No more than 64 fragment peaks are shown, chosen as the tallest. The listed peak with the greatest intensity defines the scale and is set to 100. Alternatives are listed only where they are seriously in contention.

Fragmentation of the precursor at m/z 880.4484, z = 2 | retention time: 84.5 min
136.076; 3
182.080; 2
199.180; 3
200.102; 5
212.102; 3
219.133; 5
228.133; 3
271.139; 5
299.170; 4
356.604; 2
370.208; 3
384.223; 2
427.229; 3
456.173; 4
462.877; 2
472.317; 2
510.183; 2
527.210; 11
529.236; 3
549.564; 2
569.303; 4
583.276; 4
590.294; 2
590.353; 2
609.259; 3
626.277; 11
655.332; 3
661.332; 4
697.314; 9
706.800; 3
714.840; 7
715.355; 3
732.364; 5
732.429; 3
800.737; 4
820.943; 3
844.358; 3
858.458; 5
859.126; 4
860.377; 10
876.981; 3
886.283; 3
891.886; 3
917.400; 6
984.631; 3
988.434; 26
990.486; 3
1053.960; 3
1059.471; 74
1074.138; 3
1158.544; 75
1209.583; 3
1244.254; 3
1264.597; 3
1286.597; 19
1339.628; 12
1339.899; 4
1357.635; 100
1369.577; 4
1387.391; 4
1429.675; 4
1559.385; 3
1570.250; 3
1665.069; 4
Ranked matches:
- NPDEAVAYGAAVQAAILS (confidence 0.99)
Theoretical neutral mass: 1758.8788 Da
Backbone bonds with an ion: 13 of 17
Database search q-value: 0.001
From protein: Heat shock cognate 71 kDa protein (HSPA8, P11142)
Protein's organism: Homo sapiens
Neutral mass: 1758.882 Da
Stretches of unproven order: N1-P2, D3-E4, A15-I16, L17-S18
Fragment assignments: 219.13 = y2; 212.10 = b2; 456.17 = b4; 527.21 = b5; 626.28 = b6; 697.31 = b7; 860.38 = b8; 917.40 = b9; 988.43 = b10; 1059.47 = b11; 1158.54 = b12; 1286.60 = b13; 1357.64 = b14; 510.18 = b5-NH3; 1339.63 = b14-H2O; 200.10 = internal QA; 228.13 = internal VQ; 271.14 = internal QAA; 299.17 = internal AVQ; 370.21 = internal AAVQ; 384.22 = internal QAAI; 136.08 = imm(Y)

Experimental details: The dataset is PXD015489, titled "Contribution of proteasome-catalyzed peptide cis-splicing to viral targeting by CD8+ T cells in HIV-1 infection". Species sampled: Homo sapiens. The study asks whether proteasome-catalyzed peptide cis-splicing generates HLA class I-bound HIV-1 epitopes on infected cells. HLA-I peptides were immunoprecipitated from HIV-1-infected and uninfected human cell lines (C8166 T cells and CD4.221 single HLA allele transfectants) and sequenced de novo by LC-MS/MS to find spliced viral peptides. Sample details: strain: C8166; material: T cell line cells; treatment: uninfected; extract: HLA class I-bound peptides (W6/32 immunoprecipitation). Keep in mind that nobody digested this sample with a protease before measuring it. Source instrument: Orbitrap Fusion Lumos.